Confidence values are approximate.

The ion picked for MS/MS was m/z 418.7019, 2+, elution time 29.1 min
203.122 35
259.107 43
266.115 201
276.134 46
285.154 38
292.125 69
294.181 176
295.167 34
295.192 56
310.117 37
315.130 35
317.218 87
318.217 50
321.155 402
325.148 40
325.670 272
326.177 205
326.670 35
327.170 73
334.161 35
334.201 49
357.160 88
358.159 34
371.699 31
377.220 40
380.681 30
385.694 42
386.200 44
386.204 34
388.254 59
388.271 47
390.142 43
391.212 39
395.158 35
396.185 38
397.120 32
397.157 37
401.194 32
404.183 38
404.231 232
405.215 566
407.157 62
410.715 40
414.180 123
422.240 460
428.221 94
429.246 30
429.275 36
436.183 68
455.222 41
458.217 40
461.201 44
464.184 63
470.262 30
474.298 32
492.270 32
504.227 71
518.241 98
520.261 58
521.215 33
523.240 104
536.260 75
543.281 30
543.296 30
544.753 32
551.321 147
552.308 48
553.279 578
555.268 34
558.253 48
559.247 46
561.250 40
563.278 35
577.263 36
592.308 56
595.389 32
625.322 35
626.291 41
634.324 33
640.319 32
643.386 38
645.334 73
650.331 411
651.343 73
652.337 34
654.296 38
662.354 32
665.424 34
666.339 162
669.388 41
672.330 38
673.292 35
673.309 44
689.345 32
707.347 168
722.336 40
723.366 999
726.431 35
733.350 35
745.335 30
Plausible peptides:
#1 EGPMQFK | near certain, 99%
Matched intensity: 38%
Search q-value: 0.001
Observed mass: 835.389 Da
Order not fixed by the main ion series: F6-K7
Fragment assignments: b3-18 at 266.115 | y2 at 294.181 | y5^2 at 325.670 | internal-PMQ at 357.160 | b4-18 at 397.157 | y3-18 at 404.231 | y3-17 at 405.215 | internal-GPMQ at 414.180 | y3 at 422.240 | internal-PMQF at 504.227 | y4 at 553.279 | y5 at 650.331 | y6 at 707.347

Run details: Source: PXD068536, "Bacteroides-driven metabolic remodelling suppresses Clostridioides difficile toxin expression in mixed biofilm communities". The specimen is from Phocaeicola dorei CL02T00C15. Sample details: strain: CL02T00C15; medium: SAB+ broth. Proteins were digested with trypsin. MS instrument: timsTOF Pro.